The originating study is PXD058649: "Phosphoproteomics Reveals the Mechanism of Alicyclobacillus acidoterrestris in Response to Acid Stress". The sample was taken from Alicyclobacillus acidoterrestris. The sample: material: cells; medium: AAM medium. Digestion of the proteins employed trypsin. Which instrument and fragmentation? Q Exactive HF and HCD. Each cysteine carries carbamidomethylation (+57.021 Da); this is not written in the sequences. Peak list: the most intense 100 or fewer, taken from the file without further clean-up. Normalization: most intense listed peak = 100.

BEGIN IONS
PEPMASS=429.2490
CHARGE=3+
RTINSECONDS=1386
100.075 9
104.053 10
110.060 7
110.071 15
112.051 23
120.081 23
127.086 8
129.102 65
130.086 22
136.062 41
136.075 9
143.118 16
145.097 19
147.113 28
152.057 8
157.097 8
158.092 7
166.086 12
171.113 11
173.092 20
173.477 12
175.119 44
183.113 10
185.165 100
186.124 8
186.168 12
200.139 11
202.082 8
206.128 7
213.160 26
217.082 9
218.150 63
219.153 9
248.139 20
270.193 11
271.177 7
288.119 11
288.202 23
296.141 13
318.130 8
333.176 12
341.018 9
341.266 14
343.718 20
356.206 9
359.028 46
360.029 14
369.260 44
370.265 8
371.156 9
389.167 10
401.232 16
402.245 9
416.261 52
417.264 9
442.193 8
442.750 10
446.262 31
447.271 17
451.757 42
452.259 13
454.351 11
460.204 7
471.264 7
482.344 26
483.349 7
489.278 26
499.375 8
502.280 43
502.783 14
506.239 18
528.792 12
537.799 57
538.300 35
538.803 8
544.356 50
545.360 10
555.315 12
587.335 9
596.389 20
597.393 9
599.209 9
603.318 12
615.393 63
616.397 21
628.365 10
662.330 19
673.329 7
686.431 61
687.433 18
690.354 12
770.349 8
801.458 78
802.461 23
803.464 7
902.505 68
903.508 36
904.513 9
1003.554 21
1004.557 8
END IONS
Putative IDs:
1) RIVLNSNSNLR (0.99)
Modifications: none | Monoisotopic mass: 1284.7262 Da | Source protein: Uncharacterized protein (K1I37_21205, T0BTJ8) | Protein positions: 201-211 | Organism: Alicyclobacillus acidoterrestris
Peak assignments: b3 (369.260), y1 (175.119), y4 (489.278), b4 (482.344), y2 (288.202), b5 (596.389), a3 (341.266), y6 (690.354), y5 (603.318), a4 (454.351), b2 (270.193), b8^2 (442.750), y3 (402.245), b5 13C (597.393), b3 13C (370.265), b2-NH3^2 (127.086), y6-NH3 (673.329), y1-NH3 (158.092), b4 13C (483.349), y4-H2O (471.264), y2-NH3 (271.177)